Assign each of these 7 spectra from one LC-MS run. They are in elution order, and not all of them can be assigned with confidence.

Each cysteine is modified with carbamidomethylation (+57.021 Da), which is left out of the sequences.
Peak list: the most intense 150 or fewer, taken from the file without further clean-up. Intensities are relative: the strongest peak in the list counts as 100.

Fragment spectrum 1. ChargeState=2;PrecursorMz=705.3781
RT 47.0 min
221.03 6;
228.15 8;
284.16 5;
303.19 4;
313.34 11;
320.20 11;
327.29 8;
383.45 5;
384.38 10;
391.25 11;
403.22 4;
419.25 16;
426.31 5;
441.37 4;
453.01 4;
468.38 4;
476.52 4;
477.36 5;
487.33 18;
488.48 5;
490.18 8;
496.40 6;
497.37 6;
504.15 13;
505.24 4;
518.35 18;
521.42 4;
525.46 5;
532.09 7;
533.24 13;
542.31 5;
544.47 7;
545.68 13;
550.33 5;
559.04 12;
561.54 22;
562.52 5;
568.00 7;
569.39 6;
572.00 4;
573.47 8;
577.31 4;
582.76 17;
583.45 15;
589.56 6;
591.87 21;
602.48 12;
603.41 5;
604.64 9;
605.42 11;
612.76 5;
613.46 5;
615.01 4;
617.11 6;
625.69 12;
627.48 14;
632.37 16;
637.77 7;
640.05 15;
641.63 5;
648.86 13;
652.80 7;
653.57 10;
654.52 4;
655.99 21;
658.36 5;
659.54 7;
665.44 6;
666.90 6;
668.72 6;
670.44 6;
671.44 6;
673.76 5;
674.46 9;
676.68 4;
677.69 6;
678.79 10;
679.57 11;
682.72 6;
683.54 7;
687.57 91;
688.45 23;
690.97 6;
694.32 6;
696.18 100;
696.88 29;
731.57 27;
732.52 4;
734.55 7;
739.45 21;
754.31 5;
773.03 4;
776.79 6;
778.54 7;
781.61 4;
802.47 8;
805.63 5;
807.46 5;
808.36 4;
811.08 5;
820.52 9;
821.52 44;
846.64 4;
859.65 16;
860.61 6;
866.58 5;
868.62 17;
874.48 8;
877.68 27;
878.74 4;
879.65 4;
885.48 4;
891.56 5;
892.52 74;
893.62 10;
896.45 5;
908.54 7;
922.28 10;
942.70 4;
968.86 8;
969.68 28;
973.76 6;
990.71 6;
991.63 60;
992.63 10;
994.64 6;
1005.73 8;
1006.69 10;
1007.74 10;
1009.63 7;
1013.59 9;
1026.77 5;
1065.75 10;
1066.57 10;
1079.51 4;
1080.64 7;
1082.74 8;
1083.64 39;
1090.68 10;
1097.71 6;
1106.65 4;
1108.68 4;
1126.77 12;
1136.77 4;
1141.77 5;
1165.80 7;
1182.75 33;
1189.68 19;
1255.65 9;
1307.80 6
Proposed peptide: VGYVVASEHAIEK[Label:13C(6)15N(2)] [high]
Formula: C57[13C]6H100N14[15N]2O20; Monoisotopic mass: 1408.7442 Da; Order not fixed by the main ion series: S7-E8
Interpreted peaks: 284.16 -> y(2), 320.20 -> b(3), 391.25 -> a(4), 419.25 -> b(4), 468.38 -> y(4), 518.35 -> b(5), 605.42 -> y(5), 627.48 -> y(11)^2, 655.99 -> y(12)^2, 658.36 -> b(7)-18, 696.18 -> parent-18^2, 821.52 -> y(7), 874.48 -> y(8)-18, 892.52 -> y(8), 893.62 -> y(8) 13C, 991.63 -> y(9), 992.63 -> y(9) 13C, 1013.59 -> b(10), 1090.68 -> y(10), 1108.68 -> b(11)-18, 1126.77 -> b(11), 1255.65 -> b(12)

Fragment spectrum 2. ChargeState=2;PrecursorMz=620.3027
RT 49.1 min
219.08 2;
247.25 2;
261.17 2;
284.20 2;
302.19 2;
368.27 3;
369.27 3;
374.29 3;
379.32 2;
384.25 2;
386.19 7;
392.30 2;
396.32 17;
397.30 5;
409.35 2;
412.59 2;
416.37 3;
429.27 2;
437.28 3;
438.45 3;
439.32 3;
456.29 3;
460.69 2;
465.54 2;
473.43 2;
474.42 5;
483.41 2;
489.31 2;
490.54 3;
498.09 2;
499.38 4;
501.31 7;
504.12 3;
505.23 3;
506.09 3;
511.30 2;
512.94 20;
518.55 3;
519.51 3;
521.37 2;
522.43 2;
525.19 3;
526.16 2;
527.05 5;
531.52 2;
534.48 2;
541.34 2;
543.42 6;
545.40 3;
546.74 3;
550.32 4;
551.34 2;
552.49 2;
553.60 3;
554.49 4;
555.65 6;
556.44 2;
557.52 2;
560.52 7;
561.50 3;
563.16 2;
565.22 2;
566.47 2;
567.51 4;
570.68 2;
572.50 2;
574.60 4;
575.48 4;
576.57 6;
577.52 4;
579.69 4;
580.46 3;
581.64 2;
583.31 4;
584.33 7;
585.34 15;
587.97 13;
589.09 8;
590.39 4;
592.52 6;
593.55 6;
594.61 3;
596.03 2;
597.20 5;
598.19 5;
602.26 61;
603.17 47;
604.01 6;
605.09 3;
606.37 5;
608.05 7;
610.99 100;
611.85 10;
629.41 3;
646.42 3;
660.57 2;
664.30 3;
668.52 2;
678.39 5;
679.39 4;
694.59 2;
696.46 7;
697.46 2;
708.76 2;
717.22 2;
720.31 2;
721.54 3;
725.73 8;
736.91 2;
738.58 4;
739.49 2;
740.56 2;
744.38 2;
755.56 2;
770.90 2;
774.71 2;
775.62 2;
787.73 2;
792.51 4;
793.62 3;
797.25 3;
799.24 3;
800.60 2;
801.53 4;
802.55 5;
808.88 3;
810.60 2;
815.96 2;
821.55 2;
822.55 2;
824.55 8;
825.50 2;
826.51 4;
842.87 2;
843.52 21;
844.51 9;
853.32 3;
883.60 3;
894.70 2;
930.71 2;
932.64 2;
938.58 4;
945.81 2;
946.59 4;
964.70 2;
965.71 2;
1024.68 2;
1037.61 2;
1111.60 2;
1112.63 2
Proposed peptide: unassigned

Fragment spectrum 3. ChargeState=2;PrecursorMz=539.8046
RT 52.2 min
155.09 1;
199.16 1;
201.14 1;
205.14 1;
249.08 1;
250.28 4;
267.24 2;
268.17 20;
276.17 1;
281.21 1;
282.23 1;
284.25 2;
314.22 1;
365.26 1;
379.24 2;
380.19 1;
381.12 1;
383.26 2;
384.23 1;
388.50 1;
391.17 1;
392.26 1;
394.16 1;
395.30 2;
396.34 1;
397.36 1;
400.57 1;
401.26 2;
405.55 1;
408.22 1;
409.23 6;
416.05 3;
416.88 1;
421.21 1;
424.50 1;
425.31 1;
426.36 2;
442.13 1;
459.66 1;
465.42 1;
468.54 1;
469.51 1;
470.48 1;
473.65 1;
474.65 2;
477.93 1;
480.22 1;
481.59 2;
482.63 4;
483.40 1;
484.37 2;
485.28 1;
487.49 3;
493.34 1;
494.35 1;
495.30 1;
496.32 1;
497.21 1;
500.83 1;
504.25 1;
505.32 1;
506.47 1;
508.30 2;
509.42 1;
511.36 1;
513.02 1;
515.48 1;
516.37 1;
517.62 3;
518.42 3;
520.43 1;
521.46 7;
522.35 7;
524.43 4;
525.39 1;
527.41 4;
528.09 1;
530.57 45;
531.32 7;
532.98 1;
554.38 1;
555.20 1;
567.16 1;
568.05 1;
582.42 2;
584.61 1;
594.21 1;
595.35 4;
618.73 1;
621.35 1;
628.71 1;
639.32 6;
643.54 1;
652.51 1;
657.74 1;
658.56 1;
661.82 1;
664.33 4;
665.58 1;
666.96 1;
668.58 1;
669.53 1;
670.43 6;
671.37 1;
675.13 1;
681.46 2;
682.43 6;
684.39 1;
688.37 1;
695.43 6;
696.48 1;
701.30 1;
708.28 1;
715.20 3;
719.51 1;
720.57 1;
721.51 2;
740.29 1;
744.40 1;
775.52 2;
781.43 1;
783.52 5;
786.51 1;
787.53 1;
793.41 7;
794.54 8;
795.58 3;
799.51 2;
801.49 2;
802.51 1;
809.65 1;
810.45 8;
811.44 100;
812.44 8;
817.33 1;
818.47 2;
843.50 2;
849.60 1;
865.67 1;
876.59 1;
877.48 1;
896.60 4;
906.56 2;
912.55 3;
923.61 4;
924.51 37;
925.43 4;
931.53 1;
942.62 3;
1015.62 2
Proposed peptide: R[Label:13C(6)15N(4)]IEWSEIK[Label:13C(6)15N(2)] [high]
Formula: C36[13C]12H77N7[15N]6O14; Monoisotopic mass: 1077.5938 Da; Order not fixed by the main ion series: I2-E3
Interpreted peaks: 250.28 -> y(2)-18, 268.17 -> y(2), 409.23 -> b(3), 484.37 -> y(4), 485.28 -> y(4) 13C, 530.57 -> parent-18^2, 595.35 -> b(4), 664.33 -> b(5)-18, 670.43 -> y(5), 671.37 -> y(5) 13C, 682.43 -> b(5), 793.41 -> b(6)-18, 794.54 -> b(6)-17, 795.58 -> b(6)-17 13C, 811.44 -> b(6), 812.44 -> b(6) 13C, 912.55 -> y(7), 924.51 -> b(7), 925.43 -> b(7) 13C

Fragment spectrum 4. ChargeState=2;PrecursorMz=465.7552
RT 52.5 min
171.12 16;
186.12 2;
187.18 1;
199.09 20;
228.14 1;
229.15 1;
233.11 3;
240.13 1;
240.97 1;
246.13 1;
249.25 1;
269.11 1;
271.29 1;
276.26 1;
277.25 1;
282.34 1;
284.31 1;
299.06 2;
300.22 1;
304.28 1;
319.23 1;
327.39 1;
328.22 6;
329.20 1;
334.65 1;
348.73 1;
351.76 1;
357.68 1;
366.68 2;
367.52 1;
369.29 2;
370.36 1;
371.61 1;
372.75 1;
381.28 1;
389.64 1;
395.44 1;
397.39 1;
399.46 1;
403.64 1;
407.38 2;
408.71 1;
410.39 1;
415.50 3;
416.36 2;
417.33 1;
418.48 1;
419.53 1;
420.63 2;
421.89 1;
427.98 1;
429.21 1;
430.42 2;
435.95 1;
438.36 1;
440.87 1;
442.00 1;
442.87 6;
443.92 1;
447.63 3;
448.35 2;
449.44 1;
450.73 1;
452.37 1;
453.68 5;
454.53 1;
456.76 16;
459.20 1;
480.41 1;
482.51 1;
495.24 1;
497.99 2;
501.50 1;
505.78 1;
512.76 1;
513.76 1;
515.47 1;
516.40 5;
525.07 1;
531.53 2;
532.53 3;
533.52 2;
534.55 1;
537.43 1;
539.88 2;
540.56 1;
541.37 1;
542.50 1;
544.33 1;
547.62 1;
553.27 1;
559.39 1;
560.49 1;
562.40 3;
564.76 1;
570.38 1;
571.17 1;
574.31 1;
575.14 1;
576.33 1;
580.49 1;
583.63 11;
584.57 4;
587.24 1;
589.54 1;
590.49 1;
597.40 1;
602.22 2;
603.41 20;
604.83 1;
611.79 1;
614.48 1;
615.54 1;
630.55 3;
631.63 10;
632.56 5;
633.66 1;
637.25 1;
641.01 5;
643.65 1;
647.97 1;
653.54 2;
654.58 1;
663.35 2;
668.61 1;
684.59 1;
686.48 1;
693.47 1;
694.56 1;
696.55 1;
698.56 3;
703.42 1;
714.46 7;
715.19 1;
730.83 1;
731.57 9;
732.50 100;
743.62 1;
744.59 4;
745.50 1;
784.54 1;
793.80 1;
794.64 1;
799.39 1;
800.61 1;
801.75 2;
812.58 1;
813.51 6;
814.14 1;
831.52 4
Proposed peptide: VVESFK[Label:13C(6)15N(2)]DV [high]
Formula: C36[13C]6H67N7[15N]2O14; Monoisotopic mass: 929.4949 Da; Order not fixed by the main ion series: D7-V8
Interpreted peaks: 171.12 -> a(2), 199.09 -> b(2), 233.11 -> y(2), 328.22 -> b(3), 366.68 -> y(6)^2, 369.29 -> y(3), 370.36 -> y(3) 13C, 456.76 -> parent-18^2, 516.40 -> y(4), 562.40 -> b(5), 603.41 -> y(5), 698.56 -> b(6), 714.46 -> y(6)-18, 732.50 -> y(6), 831.52 -> y(7)

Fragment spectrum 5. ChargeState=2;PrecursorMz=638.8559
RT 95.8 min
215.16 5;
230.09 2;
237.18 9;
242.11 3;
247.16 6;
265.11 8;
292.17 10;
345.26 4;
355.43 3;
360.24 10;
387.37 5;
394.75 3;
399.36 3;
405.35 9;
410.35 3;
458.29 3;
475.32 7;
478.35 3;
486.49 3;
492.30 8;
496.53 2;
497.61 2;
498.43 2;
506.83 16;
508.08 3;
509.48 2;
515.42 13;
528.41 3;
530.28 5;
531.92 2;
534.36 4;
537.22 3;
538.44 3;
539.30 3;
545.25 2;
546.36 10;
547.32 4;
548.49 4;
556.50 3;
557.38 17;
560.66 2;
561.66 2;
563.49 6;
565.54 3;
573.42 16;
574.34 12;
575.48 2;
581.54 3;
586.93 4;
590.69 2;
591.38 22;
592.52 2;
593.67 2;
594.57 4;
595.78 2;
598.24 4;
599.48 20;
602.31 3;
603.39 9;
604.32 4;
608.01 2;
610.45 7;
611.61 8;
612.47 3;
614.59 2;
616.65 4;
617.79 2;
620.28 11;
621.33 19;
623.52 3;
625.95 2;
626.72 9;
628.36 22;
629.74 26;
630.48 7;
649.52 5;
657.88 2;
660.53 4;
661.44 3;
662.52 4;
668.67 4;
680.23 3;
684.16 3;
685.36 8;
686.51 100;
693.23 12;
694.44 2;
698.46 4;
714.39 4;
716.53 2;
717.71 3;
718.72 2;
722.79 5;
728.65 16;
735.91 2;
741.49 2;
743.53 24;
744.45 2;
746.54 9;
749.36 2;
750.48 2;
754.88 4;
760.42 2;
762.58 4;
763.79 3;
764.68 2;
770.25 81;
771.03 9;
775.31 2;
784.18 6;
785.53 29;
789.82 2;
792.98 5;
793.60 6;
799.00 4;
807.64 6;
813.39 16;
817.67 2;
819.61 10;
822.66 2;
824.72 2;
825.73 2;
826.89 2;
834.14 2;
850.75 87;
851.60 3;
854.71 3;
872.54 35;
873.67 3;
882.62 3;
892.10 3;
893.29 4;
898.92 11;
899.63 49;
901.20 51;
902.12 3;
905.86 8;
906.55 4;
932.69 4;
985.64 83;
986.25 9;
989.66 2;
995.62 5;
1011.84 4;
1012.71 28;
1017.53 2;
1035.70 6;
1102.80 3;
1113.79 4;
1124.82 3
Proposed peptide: YTINVSPFLSK[Label:13C(6)15N(2)] [high]
Formula: C54[13C]6H93N11[15N]2O17; Monoisotopic mass: 1275.6954 Da; Order not fixed by the main ion series: P7-F8, S10-K11
Interpreted peaks: 237.18 -> a(2), 247.16 -> b(2)-18, 265.11 -> b(2), 355.43 -> y(3), 360.24 -> b(3)-18, 475.32 -> b(4)-17, 492.30 -> b(4), 506.83 -> y(9)^2, 557.38 -> y(10)^2, 573.42 -> b(5)-18, 591.38 -> b(5), 592.52 -> b(5) 13C, 599.48 -> y(5), 660.53 -> b(6)-18, 686.51 -> y(6), 785.53 -> y(7), 882.62 -> y(8)-17, 899.63 -> y(8), 995.62 -> y(9)-17, 1012.71 -> y(9), 1035.70 -> b(9), 1113.79 -> y(10)

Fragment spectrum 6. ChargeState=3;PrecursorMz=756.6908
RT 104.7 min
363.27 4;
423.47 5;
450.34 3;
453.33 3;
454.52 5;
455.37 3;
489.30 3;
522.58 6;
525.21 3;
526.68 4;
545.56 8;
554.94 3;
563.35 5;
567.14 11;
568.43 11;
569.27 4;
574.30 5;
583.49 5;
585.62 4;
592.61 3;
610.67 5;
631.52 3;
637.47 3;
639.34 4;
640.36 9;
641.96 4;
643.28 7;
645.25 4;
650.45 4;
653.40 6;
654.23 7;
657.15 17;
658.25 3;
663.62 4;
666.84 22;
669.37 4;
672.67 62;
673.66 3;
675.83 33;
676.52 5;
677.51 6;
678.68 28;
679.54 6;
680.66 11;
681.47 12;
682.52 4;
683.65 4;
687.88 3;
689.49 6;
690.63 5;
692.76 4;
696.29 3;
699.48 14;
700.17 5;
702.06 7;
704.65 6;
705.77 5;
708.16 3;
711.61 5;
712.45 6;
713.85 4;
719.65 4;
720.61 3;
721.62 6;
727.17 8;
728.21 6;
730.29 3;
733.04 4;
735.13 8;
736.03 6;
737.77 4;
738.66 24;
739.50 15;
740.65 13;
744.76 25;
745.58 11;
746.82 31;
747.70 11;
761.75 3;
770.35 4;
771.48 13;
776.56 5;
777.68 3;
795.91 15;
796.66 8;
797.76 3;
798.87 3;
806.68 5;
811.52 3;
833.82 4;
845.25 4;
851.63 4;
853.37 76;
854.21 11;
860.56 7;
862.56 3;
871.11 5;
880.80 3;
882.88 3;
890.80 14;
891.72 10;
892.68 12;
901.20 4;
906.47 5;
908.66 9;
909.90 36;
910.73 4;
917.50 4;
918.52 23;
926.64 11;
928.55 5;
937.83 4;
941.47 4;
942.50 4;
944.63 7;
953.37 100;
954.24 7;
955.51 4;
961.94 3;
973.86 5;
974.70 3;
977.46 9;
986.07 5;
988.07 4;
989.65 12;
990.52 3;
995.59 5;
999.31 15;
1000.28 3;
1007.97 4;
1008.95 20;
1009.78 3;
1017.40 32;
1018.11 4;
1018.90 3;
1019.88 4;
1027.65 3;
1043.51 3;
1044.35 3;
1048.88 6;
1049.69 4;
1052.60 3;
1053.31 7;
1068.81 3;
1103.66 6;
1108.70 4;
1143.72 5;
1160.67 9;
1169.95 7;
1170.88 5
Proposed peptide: VNHDTPMLSLGNAFNEDDLR[Label:13C(6)15N(4)] [high]
Formula: C89[13C]6H148N24[15N]4O34S; Monoisotopic mass: 2267.0516 Da; Order not fixed by the main ion series: V1-L8, N15-R20
Interpreted peaks: 640.36 -> b(12)^2 or y(5)-17, 675.83 -> b(13)^2, 771.48 -> y(6), 908.66 -> b(8), 918.52 -> y(7), 989.65 -> y(8), 990.52 -> y(8) 13C, 995.59 -> b(9), 1103.66 -> y(9), 1108.70 -> b(10), 1160.67 -> y(10)

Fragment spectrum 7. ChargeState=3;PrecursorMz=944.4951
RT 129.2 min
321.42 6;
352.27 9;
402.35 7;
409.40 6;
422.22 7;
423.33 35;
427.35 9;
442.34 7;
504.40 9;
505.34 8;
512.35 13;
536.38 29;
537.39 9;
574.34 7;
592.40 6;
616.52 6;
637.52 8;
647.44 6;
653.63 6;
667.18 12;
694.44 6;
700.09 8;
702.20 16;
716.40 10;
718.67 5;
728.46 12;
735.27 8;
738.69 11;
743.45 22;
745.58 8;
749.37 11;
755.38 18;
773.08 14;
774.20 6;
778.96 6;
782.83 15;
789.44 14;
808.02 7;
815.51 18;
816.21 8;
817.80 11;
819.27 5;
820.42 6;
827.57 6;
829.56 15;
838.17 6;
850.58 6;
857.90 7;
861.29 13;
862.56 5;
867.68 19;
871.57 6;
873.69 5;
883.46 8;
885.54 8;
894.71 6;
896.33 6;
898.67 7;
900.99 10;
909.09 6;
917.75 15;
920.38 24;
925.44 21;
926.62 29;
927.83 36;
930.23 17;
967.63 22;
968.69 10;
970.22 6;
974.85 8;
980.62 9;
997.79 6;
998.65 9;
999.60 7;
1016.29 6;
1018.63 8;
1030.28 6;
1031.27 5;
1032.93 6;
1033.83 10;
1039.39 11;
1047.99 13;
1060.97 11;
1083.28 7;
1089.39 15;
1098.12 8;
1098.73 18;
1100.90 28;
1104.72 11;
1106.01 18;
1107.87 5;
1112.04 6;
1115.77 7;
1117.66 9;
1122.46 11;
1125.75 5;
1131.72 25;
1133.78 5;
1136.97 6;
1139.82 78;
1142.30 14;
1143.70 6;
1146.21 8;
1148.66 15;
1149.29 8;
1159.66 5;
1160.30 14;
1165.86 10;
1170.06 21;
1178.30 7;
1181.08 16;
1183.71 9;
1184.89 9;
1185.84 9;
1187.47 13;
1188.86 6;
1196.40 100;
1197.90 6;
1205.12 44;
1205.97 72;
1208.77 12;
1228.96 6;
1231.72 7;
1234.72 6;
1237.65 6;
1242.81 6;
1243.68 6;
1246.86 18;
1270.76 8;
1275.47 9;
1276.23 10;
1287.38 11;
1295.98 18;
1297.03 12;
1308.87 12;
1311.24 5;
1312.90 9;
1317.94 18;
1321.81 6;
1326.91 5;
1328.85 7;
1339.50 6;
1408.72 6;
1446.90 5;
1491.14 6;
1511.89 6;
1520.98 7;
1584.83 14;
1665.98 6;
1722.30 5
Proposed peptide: EIANQVLDTK[Label:13C(6)15N(2)]AETVEALMETTLPNGK[Label:13C(6)15N(2)] [fairly high]
Formula: C108[13C]12H203N27[15N]4O44S; Monoisotopic mass: 2830.4605 Da; Order not fixed by the main ion series: E1-D8, T9-E12, T13-V14, E15-A16, P23-K26
Interpreted peaks: 423.33 -> y(4), 536.38 -> y(5), 537.39 -> y(5) 13C, 637.52 -> y(6), 861.29 -> b(16)^2, 867.68 -> y(8), 883.46 -> b(8), 917.75 -> b(17)^2, 967.63 -> b(9)-17, 968.69 -> b(9)-17 13C, 980.62 -> y(9)-18, 998.65 -> y(9), 999.60 -> y(9) 13C, 1047.99 -> b(19)^2, 1089.39 -> y(20)^2 or b(20)-18^2, 1098.12 -> b(20)^2, 1139.82 -> b(21)-18^2, 1148.66 -> b(21)^2, 1196.40 -> b(22)-18^2, 1205.12 -> b(22)^2, 1511.89 -> y(14), 1520.98 -> b(14)

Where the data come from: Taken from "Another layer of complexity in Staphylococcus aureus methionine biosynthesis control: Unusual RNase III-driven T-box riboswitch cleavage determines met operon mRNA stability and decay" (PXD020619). Biological source: Staphylococcus aureus subsp. aureus str. Newman. The digest was prepared with trypsin. Dissociation method: CID. MS2 resolution: low (0.5 m/z tolerance).